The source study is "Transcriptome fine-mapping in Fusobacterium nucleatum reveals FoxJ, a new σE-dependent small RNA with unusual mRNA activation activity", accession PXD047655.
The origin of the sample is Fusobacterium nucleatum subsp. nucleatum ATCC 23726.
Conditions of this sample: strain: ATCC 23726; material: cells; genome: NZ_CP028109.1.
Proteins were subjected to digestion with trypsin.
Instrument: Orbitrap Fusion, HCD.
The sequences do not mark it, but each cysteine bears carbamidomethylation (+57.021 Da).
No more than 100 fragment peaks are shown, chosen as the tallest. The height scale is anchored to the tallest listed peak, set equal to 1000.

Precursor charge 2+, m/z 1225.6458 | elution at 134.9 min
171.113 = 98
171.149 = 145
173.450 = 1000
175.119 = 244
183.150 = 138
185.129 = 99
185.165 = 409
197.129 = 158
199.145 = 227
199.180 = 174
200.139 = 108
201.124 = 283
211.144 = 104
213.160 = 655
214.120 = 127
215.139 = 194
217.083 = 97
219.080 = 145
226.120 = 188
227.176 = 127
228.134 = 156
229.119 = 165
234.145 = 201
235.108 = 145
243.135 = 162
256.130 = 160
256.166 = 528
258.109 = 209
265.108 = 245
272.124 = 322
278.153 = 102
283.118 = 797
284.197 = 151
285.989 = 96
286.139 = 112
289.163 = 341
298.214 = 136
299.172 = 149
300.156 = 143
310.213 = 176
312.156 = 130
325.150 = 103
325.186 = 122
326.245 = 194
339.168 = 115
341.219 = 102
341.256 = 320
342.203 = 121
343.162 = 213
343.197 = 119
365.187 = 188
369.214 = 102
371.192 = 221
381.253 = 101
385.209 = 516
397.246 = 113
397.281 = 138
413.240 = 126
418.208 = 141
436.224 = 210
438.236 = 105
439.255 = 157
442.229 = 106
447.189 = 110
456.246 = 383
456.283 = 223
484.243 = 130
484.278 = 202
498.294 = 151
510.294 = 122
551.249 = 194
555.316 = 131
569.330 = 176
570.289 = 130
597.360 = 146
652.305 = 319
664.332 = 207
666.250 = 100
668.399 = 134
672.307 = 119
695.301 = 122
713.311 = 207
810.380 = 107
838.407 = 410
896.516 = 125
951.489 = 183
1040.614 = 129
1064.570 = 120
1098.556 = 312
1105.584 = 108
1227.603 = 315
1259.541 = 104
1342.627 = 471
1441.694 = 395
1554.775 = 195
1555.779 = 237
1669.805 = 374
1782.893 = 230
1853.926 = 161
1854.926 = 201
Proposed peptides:
1) IVGDVLALDIVDEFLSVSFEGGR: uncertain
2) IVGDVLALDIVDEFLVSSFEGGR: uncertain
Fragment ions under the best match: 175.119 [y1], 185.165 [a2], 213.160 [b2], 272.124 [int. VGD], 284.197 [int. VLA], 289.163 [y3], 298.214 [int. LAL], 300.156 [int. ALD], 342.203 [int. LDI], 371.192 [int. VGDV], 385.209 [b4], 397.281 [int. VLAL], 413.240 [int. LALD], 418.208 [y4], 456.283 [a5], 484.278 [b5], 597.360 [b6], 652.305 [y6], 668.399 [b7], 838.407 [y8], 896.516 [b9], 951.489 [y9], 1098.556 [y10], 1227.603 [y11], 1342.627 [y12], 1441.694 [y13], 1554.775 [y14], 1555.779 [y14 isotope], 1669.805 [y15], 1782.893 [y16], 1853.926 [y17], 1854.926 [y17 isotope]